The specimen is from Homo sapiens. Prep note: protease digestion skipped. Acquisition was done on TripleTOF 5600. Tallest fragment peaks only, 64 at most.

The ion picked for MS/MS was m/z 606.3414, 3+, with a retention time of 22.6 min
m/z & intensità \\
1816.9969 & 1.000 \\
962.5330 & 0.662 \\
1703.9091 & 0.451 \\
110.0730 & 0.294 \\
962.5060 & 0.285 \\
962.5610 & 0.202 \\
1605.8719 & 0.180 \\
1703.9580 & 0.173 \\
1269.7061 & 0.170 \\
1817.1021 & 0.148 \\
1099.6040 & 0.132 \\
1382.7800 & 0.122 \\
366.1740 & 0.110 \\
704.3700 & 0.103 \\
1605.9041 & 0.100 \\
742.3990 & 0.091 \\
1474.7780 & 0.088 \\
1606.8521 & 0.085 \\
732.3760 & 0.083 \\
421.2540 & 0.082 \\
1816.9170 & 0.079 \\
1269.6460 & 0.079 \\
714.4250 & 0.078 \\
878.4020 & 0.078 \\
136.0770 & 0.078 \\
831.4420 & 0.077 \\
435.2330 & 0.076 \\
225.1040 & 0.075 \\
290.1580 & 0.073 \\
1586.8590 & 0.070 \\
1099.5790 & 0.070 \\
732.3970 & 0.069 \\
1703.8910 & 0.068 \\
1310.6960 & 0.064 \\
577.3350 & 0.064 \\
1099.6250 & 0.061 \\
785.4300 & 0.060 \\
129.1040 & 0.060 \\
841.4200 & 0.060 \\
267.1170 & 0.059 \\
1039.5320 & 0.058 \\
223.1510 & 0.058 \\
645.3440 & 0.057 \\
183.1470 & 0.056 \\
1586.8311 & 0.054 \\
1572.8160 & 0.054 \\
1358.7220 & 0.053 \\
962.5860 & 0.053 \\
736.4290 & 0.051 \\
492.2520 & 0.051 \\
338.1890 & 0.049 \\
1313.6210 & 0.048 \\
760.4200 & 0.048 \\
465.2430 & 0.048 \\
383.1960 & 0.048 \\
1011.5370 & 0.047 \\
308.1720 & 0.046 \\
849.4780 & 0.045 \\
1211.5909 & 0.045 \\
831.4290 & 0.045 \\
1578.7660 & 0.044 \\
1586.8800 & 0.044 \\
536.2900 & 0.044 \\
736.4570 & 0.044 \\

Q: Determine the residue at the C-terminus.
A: Leucine or isoleucine, written L/I.

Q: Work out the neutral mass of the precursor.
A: With 1.00728 as the proton mass, (m/z − 1.00728) × 3 = 1816.002 Da.

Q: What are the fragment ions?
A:
736.4290	y6
962.5330	y8
1099.5790	y9
1269.7061	y11
1382.7800	y12
760.4200	y13(2+)
1606.8521	y14
536.2900	y14(3+)
1703.9091	y15
435.2330	b4
1586.8311	b14
183.1470	a2
1816.9969	p
308.1720	HLG internal
383.1960	PER internal
421.2540	HLGL internal
492.2520	PSHLG internal
110.0730	immonium H
136.0770	immonium Y

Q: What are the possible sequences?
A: LPSHLGLHPERVSYVL
Assignment confidence: 0.99